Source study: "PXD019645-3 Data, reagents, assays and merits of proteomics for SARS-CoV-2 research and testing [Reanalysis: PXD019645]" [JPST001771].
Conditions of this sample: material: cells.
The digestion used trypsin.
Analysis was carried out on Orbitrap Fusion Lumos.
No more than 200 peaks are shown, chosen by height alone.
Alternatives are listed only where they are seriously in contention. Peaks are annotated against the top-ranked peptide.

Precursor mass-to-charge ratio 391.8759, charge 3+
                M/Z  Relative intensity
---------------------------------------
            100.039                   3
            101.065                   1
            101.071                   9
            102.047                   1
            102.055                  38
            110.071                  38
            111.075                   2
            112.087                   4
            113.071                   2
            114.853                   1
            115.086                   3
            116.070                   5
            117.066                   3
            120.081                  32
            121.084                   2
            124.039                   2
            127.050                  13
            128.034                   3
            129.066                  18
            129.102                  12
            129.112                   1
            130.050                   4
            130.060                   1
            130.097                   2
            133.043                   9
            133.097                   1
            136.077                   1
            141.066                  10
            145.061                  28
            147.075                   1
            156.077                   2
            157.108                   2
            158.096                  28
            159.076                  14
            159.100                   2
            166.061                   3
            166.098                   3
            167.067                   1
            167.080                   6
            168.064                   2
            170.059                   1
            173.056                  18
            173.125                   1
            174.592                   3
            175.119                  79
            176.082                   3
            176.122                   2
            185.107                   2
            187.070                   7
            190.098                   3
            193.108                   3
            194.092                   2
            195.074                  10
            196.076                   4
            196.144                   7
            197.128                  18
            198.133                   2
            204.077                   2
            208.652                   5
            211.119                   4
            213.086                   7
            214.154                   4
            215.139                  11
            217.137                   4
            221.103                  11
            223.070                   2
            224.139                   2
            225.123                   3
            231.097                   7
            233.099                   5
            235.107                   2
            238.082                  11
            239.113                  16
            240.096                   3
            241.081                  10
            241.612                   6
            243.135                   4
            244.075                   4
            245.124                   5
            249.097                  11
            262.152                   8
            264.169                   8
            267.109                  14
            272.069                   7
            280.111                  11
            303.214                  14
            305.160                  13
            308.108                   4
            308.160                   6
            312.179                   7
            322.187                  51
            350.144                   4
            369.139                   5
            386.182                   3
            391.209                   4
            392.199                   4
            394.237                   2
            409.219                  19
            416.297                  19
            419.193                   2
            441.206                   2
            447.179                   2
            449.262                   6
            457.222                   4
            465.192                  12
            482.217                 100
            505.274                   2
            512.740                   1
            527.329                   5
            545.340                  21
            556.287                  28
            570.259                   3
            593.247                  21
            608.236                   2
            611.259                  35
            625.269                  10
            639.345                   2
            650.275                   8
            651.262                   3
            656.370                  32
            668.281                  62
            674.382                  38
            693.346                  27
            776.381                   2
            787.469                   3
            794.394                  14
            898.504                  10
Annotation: 175.119: y1; 303.214: y2; 416.297: y3; 208.652: y3++; 545.340: y4; 674.382: y5; 787.469: y6; 394.237: y6++; 157.108: y1-H2O; 527.329: y4-H2O; 264.169: y4-H2O++; 656.370: y5-H2O; 898.504: y7-NH3; 449.262: y7-H2O++; 241.081: b2-H2O; 369.139: b3-H2O; 102.055: a1; 231.097: a2; 101.071: immonium Q; 112.087: immonium R-NH3; 129.112: immonium R; 176.122: y1 iso1
Match: EEQIEELKR
Chance of being right: 99%
Elemental formula: C49H84N14O19; Calculated monoisotopic mass: 1172.6037 Da; Neutral mass: 1172.606 Da